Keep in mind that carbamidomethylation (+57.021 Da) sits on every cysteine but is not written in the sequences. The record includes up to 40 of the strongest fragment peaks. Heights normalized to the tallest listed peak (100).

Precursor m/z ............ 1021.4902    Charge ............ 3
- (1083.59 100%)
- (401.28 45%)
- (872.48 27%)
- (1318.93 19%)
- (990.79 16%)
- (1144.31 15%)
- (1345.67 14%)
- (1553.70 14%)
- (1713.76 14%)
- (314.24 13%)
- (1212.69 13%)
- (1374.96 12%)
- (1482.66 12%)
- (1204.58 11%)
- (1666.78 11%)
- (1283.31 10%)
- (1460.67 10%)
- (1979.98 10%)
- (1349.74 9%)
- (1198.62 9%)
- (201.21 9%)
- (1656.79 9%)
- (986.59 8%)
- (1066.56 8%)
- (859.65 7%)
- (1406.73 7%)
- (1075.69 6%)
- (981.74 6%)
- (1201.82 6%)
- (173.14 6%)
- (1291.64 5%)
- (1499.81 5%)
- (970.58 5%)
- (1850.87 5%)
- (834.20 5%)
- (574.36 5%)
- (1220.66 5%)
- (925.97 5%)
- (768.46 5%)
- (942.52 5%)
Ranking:
1. SLILAYDHGLEHGPVDFDPNPSTADPER	confident
Modified residues: none
Chemical formula: C135H200N36O46
Calculated monoisotopic mass: 3061.4417 Da
Mass error: +2.3 ppm
Intensity explained: 82%
Bonds covered: 18 of 27
Observed mass: 3061.449 Da
Order not fixed by the main ion series: S1-L2, L10-E11, P14-V15, P21-D25, P26-R28
Ion assignments: [(173.14, "a2"), (201.21, "b2"), (314.24, "b3"), (401.28, "y3"), (859.65, "b16++"), (872.48, "y8"), (925.97, "y17++"), (942.52, "a9"), (970.58, "b9"), (986.59, "y9"), (990.79, "b18++ or y18++"), (1075.69, "y20++"), (1083.59, "y10"), (1144.31, "y21++"), (1198.62, "y11"), (1201.82, "y22++"), (1212.69, "b11"), (1283.31, "y23++"), (1318.93, "y24++"), (1345.67, "y12"), (1349.74, "b12"), (1374.96, "y25++"), (1406.73, "b13"), (1460.67, "y13"), (1656.79, "y15"), (1713.76, "y16"), (1850.87, "y17"), (1979.98, "y18 or b18")]

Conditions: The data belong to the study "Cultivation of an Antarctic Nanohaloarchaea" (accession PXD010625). Peptides were produced with trypsin as the protease. Instrument of acquisition: Orbitrap Fusion Lumos. Low-resolution MS/MS; allow 0.5 m/z on fragment masses.